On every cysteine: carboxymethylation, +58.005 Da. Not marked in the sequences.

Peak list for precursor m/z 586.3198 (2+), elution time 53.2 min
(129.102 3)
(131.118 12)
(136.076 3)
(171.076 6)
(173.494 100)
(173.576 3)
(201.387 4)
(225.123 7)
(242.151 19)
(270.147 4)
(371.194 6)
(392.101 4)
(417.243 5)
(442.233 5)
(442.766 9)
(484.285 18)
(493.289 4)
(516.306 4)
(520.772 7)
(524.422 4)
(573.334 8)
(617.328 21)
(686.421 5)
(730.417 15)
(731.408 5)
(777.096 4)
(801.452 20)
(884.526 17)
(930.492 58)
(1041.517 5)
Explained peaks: 225.123: b2-NH3 | 242.151: b2 | 371.194: b3 | 417.243: y3 | 442.233: b4 | 520.772: y9-H2O++ | 617.328: y5 | 730.417: y6 | 801.452: y7 | 930.492: y8 | 1041.517: y9-NH3
Best match: LQEAIAELER
P(correct): 0.99
Molecular formula: C50H86N14O18
Cleavages seen: 5 of 9
Precursor neutral mass: 1170.625 Da
Stretches of unproven order: L1-Q2, A6-E7, L8-R10

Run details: The sample analysed here came from Sus scrofa. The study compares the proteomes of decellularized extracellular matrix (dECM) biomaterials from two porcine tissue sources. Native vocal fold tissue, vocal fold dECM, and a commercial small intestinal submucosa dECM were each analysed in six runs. Proteolysis was carried out with trypsin. The data come from Orbitrap Fusion.